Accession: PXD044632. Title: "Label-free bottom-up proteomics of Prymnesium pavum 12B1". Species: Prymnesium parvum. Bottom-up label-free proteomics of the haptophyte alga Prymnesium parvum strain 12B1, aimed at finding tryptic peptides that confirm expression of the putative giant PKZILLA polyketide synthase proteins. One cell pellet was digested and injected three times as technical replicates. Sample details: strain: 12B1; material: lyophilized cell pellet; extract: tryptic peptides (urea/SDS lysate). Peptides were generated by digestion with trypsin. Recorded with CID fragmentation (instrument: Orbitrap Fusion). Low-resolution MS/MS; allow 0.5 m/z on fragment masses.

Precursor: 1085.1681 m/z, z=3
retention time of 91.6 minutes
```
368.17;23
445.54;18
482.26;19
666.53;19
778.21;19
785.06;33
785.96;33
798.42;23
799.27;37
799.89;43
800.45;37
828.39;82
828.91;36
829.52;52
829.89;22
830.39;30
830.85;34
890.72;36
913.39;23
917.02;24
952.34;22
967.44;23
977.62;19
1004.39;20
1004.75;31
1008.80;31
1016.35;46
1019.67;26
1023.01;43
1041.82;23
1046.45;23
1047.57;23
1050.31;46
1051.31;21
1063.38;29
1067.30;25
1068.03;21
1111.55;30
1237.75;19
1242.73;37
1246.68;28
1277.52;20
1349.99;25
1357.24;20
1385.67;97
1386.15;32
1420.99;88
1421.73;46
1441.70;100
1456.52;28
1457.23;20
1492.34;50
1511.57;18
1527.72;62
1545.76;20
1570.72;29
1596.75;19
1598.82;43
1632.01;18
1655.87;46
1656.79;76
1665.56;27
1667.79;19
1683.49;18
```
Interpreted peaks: 1385.67 (y26(2+)); 1420.99 (y27(2+)); 1527.72 (y30(2+)); 1492.34 (y29(2+)); 1242.73 (y23(2+)); 799.27 (b17(2+)); 890.72 (y8 or b19(2+)); 828.91 (y23(3+)); 1004.75 (y9 or b21(2+)); 1111.55 (y21(2+)); 1570.72 (y14); 1246.68 (y11); 1456.52 (y28(2+)); 1665.56 (b18-H2O); 1349.99 (b27(2+)); 1046.45 (y20(2+)); 1277.52 (b14); 1357.24 (y25(2+)); 1596.75 (b17); 1683.49 (b18)
Candidate peptides:
  AQAAAAGNDDM[+15.9949]MGGMGMSPNLEINPTHPVVLK (0.70)
  AQAAAAGNDDMM[+15.9949]GGMGMSPNLEINPTHPVVLK (0.20)
  AQAAAAGNDDMMGGM[+15.9949]GMSPNLEINPTHPVVLK (0.05)
The peaks do not settle the modification site.
Protein match: Histidine kinase/HSP90-like ATPase domain-containing protein (AB1Y20_002618, A0AB34JB56)
Location: 676-707
Protein's organism: Prymnesium parvum
Measured neutral mass: 3252.482 Da